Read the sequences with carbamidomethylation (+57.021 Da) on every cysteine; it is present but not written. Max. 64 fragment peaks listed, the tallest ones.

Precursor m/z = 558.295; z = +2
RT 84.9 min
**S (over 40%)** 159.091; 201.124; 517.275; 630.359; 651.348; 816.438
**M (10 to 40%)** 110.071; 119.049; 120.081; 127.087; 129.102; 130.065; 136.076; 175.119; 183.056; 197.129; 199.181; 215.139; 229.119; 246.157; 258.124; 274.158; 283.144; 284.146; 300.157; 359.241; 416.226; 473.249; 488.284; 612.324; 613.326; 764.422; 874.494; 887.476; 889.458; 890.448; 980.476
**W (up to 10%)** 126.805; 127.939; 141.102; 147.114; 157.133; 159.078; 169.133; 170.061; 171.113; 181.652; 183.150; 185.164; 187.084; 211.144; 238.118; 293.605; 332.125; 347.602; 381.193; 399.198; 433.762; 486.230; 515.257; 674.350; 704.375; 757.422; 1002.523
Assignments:
- y1 +R, 175.119
- y4 +PSG, 416.226
- y5 +T, 517.275
- y6 +L, 630.359
- y7 +W, 816.438
- y8 +A, 887.476
- b2 +DI, 229.119
- b3 +A, 300.157
- y4-17, 399.198
- y6-17, 613.326
- a2, 201.124
- int LT-18, 197.129
- int LT, 215.139
- int AW, 258.124
- imm(W), 159.091
Best candidate: DIAWLTPSGR
Assignment confidence: 0.99
Mods: none | Monoisotopic mass: 1114.5771 Da | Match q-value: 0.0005 | Protein: Glycogen operon protein GlgX homolog (glgX, P9WQ25) | Location: 612-621 | Measured neutral mass: 1114.575 Da | Residues the ladder does not order: D1-I2, P7-G9

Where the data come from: Sample origin: Mycobacterium tuberculosis H37Rv. The peptides come from proteins digested with trypsin. Instrument for these spectra: Orbitrap Eclipse.